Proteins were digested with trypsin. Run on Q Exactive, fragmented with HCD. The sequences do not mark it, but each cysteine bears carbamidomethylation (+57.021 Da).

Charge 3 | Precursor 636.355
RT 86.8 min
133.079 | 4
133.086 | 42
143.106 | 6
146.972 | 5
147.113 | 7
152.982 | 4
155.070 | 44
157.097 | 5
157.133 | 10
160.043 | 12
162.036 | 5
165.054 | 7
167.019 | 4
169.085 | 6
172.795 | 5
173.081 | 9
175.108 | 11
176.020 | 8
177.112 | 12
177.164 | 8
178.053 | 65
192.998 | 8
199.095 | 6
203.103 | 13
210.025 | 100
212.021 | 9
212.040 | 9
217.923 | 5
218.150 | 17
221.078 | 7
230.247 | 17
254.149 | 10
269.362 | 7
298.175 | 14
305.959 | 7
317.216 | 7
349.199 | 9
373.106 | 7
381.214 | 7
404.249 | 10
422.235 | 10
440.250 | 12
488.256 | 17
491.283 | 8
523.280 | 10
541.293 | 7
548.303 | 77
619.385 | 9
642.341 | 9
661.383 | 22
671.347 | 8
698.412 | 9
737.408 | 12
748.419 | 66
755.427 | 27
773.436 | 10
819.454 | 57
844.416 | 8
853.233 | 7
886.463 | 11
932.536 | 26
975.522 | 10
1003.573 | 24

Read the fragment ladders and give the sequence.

For precursor m/z 636.355 and charge 3+: neutral mass 1906.043 Da.

In the y series, reading runs from the C-terminus and begins at water plus a proton (19.018):
y1 147.113: +128.095 = K
y2 218.150: +71.037 = A
y3 317.216: +99.066 = V
y4 404.249: +87.033 = S
y5 491.283: +87.034 = S
y6 548.303: +57.020 = G
y7 661.383: +113.080 = L/I
y8 748.419: +87.036 = S
y9 819.454: +71.035 = A
y10 932.536: +113.082 = L/I
y11 1003.573: +71.037 = A
Going from the last y ion to the whole peptide (MH+): 903.48 = an unresolved gap

b series, N-terminal end first, starting from the mass of a proton (1.007):
b2 203.103: +202.096 = tentatively A + M, or T + T, order unknown
b 773.436: +570.333 = an unresolved gap
b 975.522: +202.086 = tentatively A + M, or T + T, order unknown

From b 773.436, y 1003.573 and the neutral mass: 131.05 = M

Reading, N- to C-terminus: [202.096 Da][570.333 Da]MALASLGSSVAK (unresolved stretches are given as masses). L stands for leucine or isoleucine, which have the same mass.

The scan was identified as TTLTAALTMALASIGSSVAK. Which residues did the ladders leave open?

TT weighs 202.095, for the gap of 202.096.
LTAALT weighs 570.338, for the gap of 570.333.
Its calculated mass is 1906.045 Da, and the precursor gives 1906.043.

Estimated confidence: firm
Fragment annotation: y6 = 548.303, y8 = 748.419, y9 = 819.454, b8-H2O = 755.427, y10 = 932.536, y11 = 1003.573, y7 = 661.383, y2 = 218.150, b3-H2O = 298.175, b2 = 203.103, y16-NH3²⁺ = 737.408, b9-H2O = 886.463, a2 = 175.108, y4 = 404.249, b10 = 975.522, b8 = 773.436, y5 = 491.283, y1 = 147.113, b6-H2O = 541.293, y3 = 317.216